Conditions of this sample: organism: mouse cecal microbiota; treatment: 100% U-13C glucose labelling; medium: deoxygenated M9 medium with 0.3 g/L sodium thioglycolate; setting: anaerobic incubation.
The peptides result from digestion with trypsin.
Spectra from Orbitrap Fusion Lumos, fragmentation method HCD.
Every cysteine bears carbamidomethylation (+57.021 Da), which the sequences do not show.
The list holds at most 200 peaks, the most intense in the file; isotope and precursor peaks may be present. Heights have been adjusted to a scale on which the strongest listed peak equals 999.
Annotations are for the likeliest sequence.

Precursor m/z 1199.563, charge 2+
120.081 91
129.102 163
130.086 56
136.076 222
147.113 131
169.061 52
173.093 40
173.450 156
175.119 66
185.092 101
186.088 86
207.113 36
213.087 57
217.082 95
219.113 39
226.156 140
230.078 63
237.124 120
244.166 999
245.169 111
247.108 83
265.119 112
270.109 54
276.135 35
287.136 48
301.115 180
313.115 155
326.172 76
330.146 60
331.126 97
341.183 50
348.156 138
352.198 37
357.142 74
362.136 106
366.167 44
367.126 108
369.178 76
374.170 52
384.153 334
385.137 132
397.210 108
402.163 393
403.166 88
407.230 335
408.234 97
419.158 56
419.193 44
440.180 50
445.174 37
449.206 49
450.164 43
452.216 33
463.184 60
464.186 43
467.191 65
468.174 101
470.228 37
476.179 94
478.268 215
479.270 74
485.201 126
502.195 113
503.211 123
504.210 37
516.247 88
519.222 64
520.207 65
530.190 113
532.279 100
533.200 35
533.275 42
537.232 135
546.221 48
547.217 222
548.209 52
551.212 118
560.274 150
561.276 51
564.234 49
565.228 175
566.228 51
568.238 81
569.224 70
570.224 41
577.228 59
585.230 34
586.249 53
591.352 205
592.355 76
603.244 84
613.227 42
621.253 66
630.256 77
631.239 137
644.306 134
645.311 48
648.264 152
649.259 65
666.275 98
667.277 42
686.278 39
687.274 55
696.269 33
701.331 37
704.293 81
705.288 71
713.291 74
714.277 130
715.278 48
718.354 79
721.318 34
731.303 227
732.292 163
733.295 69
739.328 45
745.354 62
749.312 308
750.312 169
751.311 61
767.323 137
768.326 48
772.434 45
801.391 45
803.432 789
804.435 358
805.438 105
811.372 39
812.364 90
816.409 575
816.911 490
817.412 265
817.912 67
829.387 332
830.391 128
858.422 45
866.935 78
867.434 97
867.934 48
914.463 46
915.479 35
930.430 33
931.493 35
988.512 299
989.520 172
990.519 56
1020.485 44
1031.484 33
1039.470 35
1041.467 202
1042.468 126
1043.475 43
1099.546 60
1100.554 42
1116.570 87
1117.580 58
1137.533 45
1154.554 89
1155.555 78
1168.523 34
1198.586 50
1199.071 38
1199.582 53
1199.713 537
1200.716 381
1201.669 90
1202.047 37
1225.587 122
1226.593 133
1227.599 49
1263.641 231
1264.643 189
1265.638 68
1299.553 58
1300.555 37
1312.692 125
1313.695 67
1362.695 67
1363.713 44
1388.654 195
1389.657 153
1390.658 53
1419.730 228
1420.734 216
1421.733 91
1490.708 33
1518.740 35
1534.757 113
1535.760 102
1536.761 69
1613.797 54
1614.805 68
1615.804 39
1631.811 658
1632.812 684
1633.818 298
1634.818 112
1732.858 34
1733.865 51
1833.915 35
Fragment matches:
147.113 → y1
244.166 → y2
407.230 → y3
478.268 → y4
591.352 → y5
803.432 → y7
931.493 → y8
988.512 → y9
1116.570 → y10
1263.641 → y11
1419.730 → y13
1534.757 → y14
1631.811 → y15
816.409 → y15 2+
1732.858 → y16
866.935 → y16 2+
1833.915 → y17
186.088 → b2
301.115 → b3
402.163 → b4
565.228 → b5
666.275 → b6
767.323 → b7
129.102 → y1-H2O
130.086 → y1-NH3
226.156 → y2-H2O
914.463 → y8-NH3
1099.546 → y10-NH3
1613.797 → y15-H2O
858.422 → y16-NH3 2+
169.061 → b2-NH3
384.153 → b4-H2O
385.137 → b4-NH3
547.217 → b5-H2O
648.264 → b6-H2O
749.312 → b7-H2O
374.170 → a4
537.232 → a5
739.328 → a7
185.092 → internal PN(deam)-CO
213.087 → internal PN(deam)
217.082 → internal DT
230.078 → internal ND
237.124 → internal TY-CO
247.108 → internal TY-H2O
265.119 → internal TY
270.109 → internal PN(deam)G
276.135 → internal FQ
313.115 → internal NDT-H2O
326.172 → internal PDI
331.126 → internal NDT
348.156 → internal TYT-H2O
366.167 → internal TYT
369.178 → internal PN(deam)GV
397.210 → internal PDIA
419.193 → internal N(deam)GVF
516.247 → internal PN(deam)GVF
560.274 → internal PDIAY
644.306 → internal PN(deam)GVFQ
120.081 → imm F
136.076 → imm Y
245.169 → y2 isotope
403.166 → b4 isotope
408.234 → y3 isotope
479.270 → y4 isotope
561.276 → internal PDIAY isotope
566.228 → b5 isotope
592.355 → y5 isotope
645.311 → internal PN(deam)GVFQ isotope
667.277 → b6 isotope
750.312 → b7-H2O isotope
751.311 → b7-H2O 2nd isotope
768.326 → b7 isotope
804.435 → y7 isotope
805.438 → y7 2nd isotope
816.911 → y15 2+ isotope
817.412 → y15 2+ 2nd isotope
817.912 → y15 2+ 3rd isotope
867.434 → y16 2+ isotope
867.934 → y16 2+ 2nd isotope
989.520 → y9 isotope
990.519 → y9 2nd isotope
1100.554 → y10-NH3 isotope
1117.580 → y10 isotope
1264.643 → y11 isotope
1265.638 → y11 2nd isotope
1420.734 → y13 isotope
1421.733 → y13 2nd isotope
1535.760 → y14 isotope
1536.761 → y14 2nd isotope
1614.805 → y15-H2O isotope
1615.804 → y15-H2O 2nd isotope
1632.812 → y15 isotope
1633.818 → y15 2nd isotope
1634.818 → y15 3rd isotope
1733.865 → y16 isotope
Peptide call: ANDTYTTPN(deam)GVFQGQPDIAYPK, probability 99%
Formula: C107H156N26O37; Bond coverage: 18 of 21; Residues the ladder does not order: A1-N2, G10-V11, P16-D17